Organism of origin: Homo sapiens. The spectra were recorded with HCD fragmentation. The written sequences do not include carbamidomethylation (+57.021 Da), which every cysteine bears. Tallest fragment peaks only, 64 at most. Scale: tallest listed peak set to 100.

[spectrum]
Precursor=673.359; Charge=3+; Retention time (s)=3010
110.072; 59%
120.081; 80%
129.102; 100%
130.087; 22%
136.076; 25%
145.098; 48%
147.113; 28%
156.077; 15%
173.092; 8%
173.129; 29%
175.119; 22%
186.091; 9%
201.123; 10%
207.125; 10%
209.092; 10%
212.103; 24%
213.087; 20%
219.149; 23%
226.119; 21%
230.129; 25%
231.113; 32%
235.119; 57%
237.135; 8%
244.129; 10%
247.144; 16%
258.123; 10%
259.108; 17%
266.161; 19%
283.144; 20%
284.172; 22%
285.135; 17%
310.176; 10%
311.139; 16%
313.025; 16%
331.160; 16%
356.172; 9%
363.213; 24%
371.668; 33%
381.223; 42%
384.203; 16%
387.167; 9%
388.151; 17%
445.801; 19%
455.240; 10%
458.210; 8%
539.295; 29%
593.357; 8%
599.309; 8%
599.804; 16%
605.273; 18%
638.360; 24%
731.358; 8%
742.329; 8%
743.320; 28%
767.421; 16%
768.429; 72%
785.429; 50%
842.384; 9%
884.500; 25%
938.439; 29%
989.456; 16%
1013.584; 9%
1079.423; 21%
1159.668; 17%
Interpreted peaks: 147.113 is y1, 284.172 is y2, 381.223 is y3, 539.295 is y5, 638.360 is y6, 785.429 is y7, 884.500 is y8, 1159.668 is y10, 129.102 is y1-H2O, 130.087 is y1-NH3, 266.161 is y2-H2O, 363.213 is y3-H2O, 226.119 is y4-NH3^2+, 767.421 is y7-H2O, 258.123 is b2-H2O, 259.108 is b2-NH3, 387.167 is b3-H2O, 388.151 is b3-NH3, 458.210 is b4-H2O, 605.273 is b5-H2O, 742.329 is b6-H2O, 743.320 is b6-NH3, 371.668 is b6-H2O^2+, 842.384 is b7-NH3, 989.456 is b8-NH3, 207.125 is int. PH-CO, 219.149 is int. VF-CO, 235.119 is int. PH, 237.135 is int. HV, 247.144 is int. VF, 285.135 is int. FH, 356.172 is int. AFH, 384.203 is int. FHV, 455.240 is int. AFHV, 110.072 is imm(H), 120.081 is imm(F)
Peptide: QFEAFHVFKVFVASPHK
Match probability: 0.99
Molecular formula: C99H140N24O22
Matched intensity: 62%
Backbone bonds with an ion: 8 of 16
Precursor neutral mass: 2017.055 Da
Order not fixed by the main ion series: Q1-V7, F8-K9, A13-S14